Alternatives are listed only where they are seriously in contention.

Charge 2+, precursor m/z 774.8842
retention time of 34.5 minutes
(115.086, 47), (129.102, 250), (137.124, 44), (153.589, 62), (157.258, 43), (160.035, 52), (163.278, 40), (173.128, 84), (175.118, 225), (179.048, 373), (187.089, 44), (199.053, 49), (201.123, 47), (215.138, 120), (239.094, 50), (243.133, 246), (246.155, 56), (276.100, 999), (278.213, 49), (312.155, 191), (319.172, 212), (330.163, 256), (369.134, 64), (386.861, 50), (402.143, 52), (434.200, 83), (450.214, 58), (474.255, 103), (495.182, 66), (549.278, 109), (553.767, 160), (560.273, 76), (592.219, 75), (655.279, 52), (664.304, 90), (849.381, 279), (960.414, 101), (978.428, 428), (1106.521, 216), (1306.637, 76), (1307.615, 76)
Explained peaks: 175.118 y1 +R; 319.172 y3 +GS; 450.214 y4 +M; 549.278 y5 +V; 664.304 y6 +D; 849.381 y8 +GQ; 978.428 y9 +E; 1106.521 y10 +K; 553.767 y10 2+; 1306.637 y12 +SI; 243.133 b2 +IE; 330.163 b3 +S; 960.414 y9-H2O; 312.155 b3-H2O; 215.138 a2; 173.128 internal SI-CO; 201.123 internal SI; 276.100 internal MGS
Hits:
* IESIKEGQDVMGSR (0.99)
Mods: none | Theoretical neutral mass: 1547.7614 Da | Explained intensity: 68% | Bonds covered: 10 of 13 | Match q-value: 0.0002 | Measured neutral mass: 1547.754 Da | Order taken from the database: I1-E2, G7-Q8, G12-S13

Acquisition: Material from Nitrospira moscoviensis was analysed. Sample details: run type: fraction series; strain: M-1; genome: NZ_CP011801.1; material: cells; medium: NOB mineral salts medium with nitrite; setting: membrane bioreactor, steady state; extract: soluble protein fraction, high pH reversed-phase fractionated; fraction: high pH fraction 2. Cleavage enzyme: trypsin. Source instrument: Q Exactive.